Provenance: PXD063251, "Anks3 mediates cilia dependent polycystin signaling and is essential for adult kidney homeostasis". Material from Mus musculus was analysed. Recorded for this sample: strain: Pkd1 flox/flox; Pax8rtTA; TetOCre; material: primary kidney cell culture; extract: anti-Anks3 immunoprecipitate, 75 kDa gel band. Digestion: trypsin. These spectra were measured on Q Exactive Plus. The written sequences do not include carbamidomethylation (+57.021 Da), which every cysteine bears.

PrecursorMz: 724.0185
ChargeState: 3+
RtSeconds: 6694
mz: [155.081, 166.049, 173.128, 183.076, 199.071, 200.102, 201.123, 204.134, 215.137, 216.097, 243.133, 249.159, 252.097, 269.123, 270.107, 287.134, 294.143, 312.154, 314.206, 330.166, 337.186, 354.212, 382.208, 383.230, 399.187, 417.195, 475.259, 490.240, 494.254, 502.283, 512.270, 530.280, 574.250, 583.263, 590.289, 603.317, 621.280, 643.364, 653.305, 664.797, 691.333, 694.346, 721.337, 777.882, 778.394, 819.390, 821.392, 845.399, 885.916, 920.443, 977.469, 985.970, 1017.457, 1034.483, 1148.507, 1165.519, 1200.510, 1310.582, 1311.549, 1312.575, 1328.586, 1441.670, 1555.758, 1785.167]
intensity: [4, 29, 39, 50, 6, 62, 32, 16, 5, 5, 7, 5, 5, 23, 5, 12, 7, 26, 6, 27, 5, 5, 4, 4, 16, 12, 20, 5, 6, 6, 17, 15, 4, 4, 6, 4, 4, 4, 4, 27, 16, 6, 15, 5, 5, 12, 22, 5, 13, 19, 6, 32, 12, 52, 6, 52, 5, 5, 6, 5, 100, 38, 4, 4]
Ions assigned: y2 at 204.134, y4 at 475.259, y5 at 590.289, y6 at 691.333, y7 at 819.390, y8 at 920.443, y9 at 1034.483, y10 at 1165.519, y10^2+ at 583.263, y11 at 1328.586, y11^2+ at 664.797, y12 at 1441.670, y12^2+ at 721.337, y13^2+ at 777.882, y14^2+ at 821.392, y15^2+ at 885.916, y17^2+ at 985.970, b2 at 200.102, b3 at 287.134, y9-NH3 at 1017.457, y10-NH3 at 1148.507, y10-H2O^2+ at 574.250, y11-H2O at 1310.582, y11-NH3 at 1311.549, y17-NH3^2+ at 977.469, b2-NH3 at 183.076, b3-H2O at 269.123, b3-NH3 at 270.107, b4-H2O at 382.208, internal SL-CO at 173.128, internal SL at 201.123, internal LE-CO at 215.137, internal QS at 216.097, internal LE at 243.133, internal SLE-H2O at 312.154, internal SLI at 314.206, internal SLE at 330.166, internal SLES at 417.195
Top candidate: AQSLESLIYMNTQTDRDGK
Estimated probability: 0.99
Alternatives: none found
Mods: none
Molecular formula: C90H148N26O34S
Monoisotopic mass: 2169.0372 Da
Bond coverage: 15 of 18
Order not fixed by the main ion series: A1-Q2, R16-D17, G18-K19